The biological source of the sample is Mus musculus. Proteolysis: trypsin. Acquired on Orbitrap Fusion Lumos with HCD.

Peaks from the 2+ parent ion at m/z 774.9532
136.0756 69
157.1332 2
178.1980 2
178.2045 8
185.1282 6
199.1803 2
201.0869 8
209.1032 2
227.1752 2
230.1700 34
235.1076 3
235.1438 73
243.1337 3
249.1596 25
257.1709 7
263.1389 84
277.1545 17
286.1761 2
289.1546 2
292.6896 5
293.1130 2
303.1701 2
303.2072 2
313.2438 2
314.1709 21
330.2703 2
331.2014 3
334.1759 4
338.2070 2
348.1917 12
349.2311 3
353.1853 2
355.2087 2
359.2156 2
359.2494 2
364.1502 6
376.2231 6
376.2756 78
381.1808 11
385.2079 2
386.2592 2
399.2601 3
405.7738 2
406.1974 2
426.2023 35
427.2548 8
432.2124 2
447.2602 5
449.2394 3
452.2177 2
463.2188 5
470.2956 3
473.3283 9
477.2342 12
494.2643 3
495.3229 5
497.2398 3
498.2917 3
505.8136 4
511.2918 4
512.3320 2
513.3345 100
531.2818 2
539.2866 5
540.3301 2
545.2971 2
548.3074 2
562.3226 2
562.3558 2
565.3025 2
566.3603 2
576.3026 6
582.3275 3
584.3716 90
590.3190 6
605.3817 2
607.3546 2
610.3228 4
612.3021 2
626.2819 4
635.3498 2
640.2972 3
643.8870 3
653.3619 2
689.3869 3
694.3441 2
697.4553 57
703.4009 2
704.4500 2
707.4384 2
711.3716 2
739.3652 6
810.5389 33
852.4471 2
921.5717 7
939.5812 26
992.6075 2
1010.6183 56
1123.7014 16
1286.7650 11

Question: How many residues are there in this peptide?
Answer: 11 residues.

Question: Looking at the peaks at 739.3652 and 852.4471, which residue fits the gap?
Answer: Gap: 113.0819 | Match: leucine or isoleucine (L/I) | Residue mass: 113.0841

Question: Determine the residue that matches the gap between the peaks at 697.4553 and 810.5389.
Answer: They sit 113.0836 apart, and that matches leucine or isoleucine (L/I) (residue mass 113.0841).

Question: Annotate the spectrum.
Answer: 136.08: immonium Y, 157.13: internal IA-CO, 185.13: internal IA, 199.18: internal LL-CO, 201.09: internal AE, 209.10: internal AH, 227.18: internal LL, 230.17: whole tag, 235.14: a2, 243.13: internal EL, 249.16: internal YI-CO, 263.14: b2, 277.15: internal YI, 314.17: internal IAE, 348.19: internal YIA, 359.25: y1-NH3, 376.22: internal VYI, 376.28: y1, 405.77: y5 2+, 426.20: b3, 427.25: internal IAEL, 447.26: internal VYIA, 470.30: y6 2+, 477.23: internal YIAE, 495.32: y2-H2O, 505.81: y7 2+, 511.29: a4, 513.33: y2, 539.29: b4, 562.36: y8 2+, 566.36: y3-H2O, 582.33: a5, 584.37: y3, 610.32: b5, 643.89: y9 2+, 697.46: y4, 711.37: a6, 739.37: b6, 810.54: y5, 852.45: b7, 921.57: y6-H2O, 939.58: y6, 992.61: y7-H2O, 1010.62: y7, 1123.70: y8, 1286.77: y9

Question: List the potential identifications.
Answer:
1) YVYIAELLAHK[TMT6plex], probability 0.99

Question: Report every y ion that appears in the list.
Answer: y1, y2, y3, y4, y5, y6, y7, y8 and y9.